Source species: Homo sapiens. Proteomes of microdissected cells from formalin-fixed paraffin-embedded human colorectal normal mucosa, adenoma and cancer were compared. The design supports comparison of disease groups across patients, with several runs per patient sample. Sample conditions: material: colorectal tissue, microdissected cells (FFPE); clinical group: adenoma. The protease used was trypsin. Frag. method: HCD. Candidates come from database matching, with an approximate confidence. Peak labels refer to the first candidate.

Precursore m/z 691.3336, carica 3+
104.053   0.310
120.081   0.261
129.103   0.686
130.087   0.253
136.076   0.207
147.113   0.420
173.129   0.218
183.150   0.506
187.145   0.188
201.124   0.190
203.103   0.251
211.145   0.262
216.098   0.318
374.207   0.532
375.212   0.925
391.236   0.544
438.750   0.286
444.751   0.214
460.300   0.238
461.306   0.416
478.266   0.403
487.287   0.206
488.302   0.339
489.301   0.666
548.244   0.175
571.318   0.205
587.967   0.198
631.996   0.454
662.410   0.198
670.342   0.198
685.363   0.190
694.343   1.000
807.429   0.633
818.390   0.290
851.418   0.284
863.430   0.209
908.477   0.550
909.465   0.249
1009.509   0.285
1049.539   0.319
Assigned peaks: imm. M = 104.053, imm. F = 120.081, y1-H2O = 129.103, y1-NH3 = 130.087, y1 = 147.113, int IS-CO = 173.129, int IS = 201.124, int TT = 203.103, b2 = 216.098, y3-NH3 = 374.207, y3 = 391.236, y4 = 478.266, b6 = 571.318, y6 = 694.343, y7 = 807.429, b8 = 818.390, y8 = 908.477
Leading candidate: TNGKGISC[+57.0215]MNTTLSESPFK
Probability: 0.99
Modifications: carbamidomethylation on C8
Error: +3.6 ppm
Protein match: Inorganic pyrophosphatase (PPA1, Q15181)
Position in protein: 235-253
Observed mass: 2070.979 Da
Stretches of unproven order: T1-N2, G3-I6, S7-C8, M9-T11, S14-E15, P17-F18